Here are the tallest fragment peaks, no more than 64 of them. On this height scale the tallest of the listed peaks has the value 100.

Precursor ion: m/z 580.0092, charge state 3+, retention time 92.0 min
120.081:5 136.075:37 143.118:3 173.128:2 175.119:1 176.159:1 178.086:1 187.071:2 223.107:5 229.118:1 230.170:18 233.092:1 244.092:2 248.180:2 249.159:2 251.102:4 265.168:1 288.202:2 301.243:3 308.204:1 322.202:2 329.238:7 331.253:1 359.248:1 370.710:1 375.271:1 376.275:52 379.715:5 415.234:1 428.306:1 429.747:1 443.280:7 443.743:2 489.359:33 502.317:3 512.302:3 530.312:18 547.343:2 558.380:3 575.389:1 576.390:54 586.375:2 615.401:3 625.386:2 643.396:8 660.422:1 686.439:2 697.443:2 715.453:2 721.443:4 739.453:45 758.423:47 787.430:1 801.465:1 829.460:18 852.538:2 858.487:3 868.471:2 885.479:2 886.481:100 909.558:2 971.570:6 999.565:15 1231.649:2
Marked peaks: 886.481 (b7), 576.390 (y3), 376.275 (y1), 758.423 (b5), 739.453 (y4), 136.075 (imm. Y), 489.359 (y2), 829.460 (b6), 530.312 (b3), 230.170 (tag ion), 999.565 (b8), 643.396 (b4), 329.238 (b1), 443.280 (b2), 971.570 (a8), 223.107 (internal YS-CO), 721.443 (y4-H2O), 251.102 (internal YS), 615.401 (a4), 858.487 (a7), 502.317 (a3), 512.302 (b3-H2O), 558.380 (y3-H2O), 301.243 (a1), 909.558 (y6), 868.471 (b7-H2O), 244.092 (internal DAG), 1231.649 (b10-H2O), 625.386 (b4-H2O), 852.538 (y5), 187.071 (internal DA), 801.465 (a6), 233.092 (internal YS-H2O), 229.118 (internal LD), 359.248 (y1-NH3)
Proposed peptide: [+229.1629]-VNSLDAGIYSLK[+229.1629]
Match confidence: firm
Mods: a TMT 6/10/11-plex tag on the N-terminus and a TMT 6/10/11-plex tag on K12; Monoisotopic mass: 1737.0078 Da; Mass error: -1.2 ppm; Cleavages seen: 11 of 11; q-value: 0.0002; Protein: Apolipoprotein lipid transfer particle (Apoltp, Q7KTG2); Location: 1676-1687; Measured neutral mass: 1737.006 Da

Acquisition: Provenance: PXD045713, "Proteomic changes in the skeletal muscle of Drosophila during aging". The biological material was derived from Drosophila melanogaster. Experimental condition: run type: fraction series; strain: w1118; material: thorax (skeletal muscle), male; mixed conditions: age 1 week and 8 weeks; fraction: 1. Protease used: trypsin. For these measurements the instrument was Orbitrap Fusion and fragmentation was done by HCD.